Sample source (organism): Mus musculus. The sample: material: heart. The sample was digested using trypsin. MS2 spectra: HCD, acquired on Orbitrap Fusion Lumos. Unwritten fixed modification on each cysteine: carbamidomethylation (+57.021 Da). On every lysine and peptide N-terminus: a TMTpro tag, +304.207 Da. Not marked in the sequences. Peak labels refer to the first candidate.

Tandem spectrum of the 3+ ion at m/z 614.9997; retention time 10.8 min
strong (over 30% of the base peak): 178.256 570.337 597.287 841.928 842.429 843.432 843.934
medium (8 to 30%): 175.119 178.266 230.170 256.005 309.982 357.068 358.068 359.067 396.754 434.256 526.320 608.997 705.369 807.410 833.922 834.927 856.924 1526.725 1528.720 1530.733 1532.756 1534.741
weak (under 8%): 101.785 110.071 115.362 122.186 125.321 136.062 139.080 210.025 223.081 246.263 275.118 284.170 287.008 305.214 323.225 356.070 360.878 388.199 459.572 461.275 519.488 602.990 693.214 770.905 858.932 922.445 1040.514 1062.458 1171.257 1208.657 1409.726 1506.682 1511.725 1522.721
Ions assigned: 175.119 (y1+); 305.214 (cleaved tag); 396.754 (y4++); 434.256 (b1+); 461.275 (y5++); 608.997 (precursor-H2O+++); 705.369 (y11++); 770.905 (b10++); 834.927 (b11++); 922.445 (b7+); 1208.657 (y8+); 1409.726 (y11+)
Plausible peptides:
  EGSGTGEEGKQR 90%
Theoretical neutral mass: 1841.9728 Da; Intensity explained: 15%; Bonds covered: 6 of 11; Source protein: Exocyst complex component 8 (Exoc8, Q6PGF7); Position in protein: 140-151